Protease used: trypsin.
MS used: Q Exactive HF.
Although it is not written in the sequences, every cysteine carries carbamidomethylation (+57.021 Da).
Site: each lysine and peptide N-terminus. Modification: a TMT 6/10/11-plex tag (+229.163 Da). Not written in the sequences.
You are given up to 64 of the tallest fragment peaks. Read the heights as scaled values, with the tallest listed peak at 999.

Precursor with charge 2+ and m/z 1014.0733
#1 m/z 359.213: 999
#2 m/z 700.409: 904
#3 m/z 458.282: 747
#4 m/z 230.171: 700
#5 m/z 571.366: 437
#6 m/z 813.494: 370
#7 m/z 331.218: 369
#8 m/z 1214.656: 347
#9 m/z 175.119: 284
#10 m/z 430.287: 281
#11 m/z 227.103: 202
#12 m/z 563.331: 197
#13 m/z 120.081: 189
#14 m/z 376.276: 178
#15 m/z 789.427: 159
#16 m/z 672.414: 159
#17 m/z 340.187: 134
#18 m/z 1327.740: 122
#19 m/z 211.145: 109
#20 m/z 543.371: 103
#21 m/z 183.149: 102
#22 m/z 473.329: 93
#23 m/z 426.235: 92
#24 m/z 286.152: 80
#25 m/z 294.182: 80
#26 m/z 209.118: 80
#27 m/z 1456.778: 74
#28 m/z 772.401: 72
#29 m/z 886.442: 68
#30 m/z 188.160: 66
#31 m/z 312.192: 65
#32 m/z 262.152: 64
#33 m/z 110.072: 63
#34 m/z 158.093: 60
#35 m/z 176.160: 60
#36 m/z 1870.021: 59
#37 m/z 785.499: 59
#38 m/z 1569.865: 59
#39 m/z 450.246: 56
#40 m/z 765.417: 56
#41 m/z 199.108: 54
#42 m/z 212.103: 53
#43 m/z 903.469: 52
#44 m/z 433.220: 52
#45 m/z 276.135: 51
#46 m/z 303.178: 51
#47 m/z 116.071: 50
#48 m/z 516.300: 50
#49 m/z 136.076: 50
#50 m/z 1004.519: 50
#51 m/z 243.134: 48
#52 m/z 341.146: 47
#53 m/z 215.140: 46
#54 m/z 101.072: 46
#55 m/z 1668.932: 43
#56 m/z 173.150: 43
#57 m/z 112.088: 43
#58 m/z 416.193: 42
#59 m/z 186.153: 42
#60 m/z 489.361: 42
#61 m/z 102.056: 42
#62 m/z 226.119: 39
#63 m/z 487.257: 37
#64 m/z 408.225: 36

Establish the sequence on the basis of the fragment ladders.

Precursor m/z = 1014.0733, charge = 2+, neutral mass = 2026.132 Da.

y series read C-terminus first; origin at water plus a proton (19.018):
y1 175.119: +156.101 = R
y2 303.178: +128.059 = Q
y3 450.246: +147.068 = F
y4 563.331: +113.085 = L/I
y6 789.427: +226.096 = possibly E + P
y7 903.469: +114.042 = N
y8 1004.519: +101.050 = T
y10 1214.656: +210.137 = possibly L/I + P
y11 1327.740: +113.084 = L/I
y12 1456.778: +129.038 = E
y13 1569.865: +113.087 = L/I
y14 1668.932: +99.067 = V
From the last y ion up to MH+: 358.21 = E with the terminal +229.16

b-ion ladder, read starting at the N-terminus, from a single proton (1.007):
b1 359.213: +358.206 = E with the terminal +229.16
b2 458.282: +99.069 = V
b3 571.366: +113.084 = L/I
b4 700.409: +129.043 = E
b5 813.494: +113.085 = L/I

These steps get as far as EVLEL[gap 210.137]TN[gap 226.096]LFQR, leaving the gaps open. Leu and Ile weigh the same, so both are written L.

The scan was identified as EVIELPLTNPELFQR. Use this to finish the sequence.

PL weighs 210.137, for the gap of 210.137.
PE weighs 226.095, for the gap of 226.096.
Its calculated mass is 2026.130 Da, and the precursor gives 2026.132.

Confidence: very high, 99%
Peaks accounted for:
| m/z | ion |
|---|---|
| 101.072 | Imm-Q |
| 102.056 | Imm-E |
| 112.088 | Imm-R-NH3 |
| 120.081 | Imm-F |
| 158.093 | y1-NH3 |
| 175.119 | y1 |
| 183.149 | internal LP-CO |
| 199.108 | internal PE-CO |
| 211.145 | internal LP |
| 212.103 | internal NP |
| 215.140 | internal LT |
| 227.103 | internal PE |
| 230.171 | whole tag |
| 243.134 | internal IE |
| 276.135 | internal FQ |
| 286.152 | y2-NH3 |
| 294.182 | internal PLT-H2O |
| 303.178 | y2 |
| 312.192 | internal PLT |
| 331.218 | a1 |
| 340.187 | internal ELP |
| 341.146 | internal NPE |
| 359.213 | b1 |
| 426.235 | internal PLTN |
| 430.287 | a2 |
| 433.220 | y3-NH3 |
| 450.246 | y3 |
| 458.282 | b2 |
| 487.257 | internal PELF |
| 543.371 | a3 |
| 563.331 | y4 |
| 571.366 | b3 |
| 672.414 | a4 |
| 700.409 | b4 |
| 772.401 | y6-NH3 |
| 785.499 | a5 |
| 789.427 | y6 |
| 813.494 | b5 |
| 886.442 | y7-NH3 |
| 903.469 | y7 |
| 1004.519 | y8 |
| 1214.656 | y10 |
| 1327.740 | y11 |
| 1456.778 | y12 |
| 1569.865 | y13 |
| 1668.932 | y14 |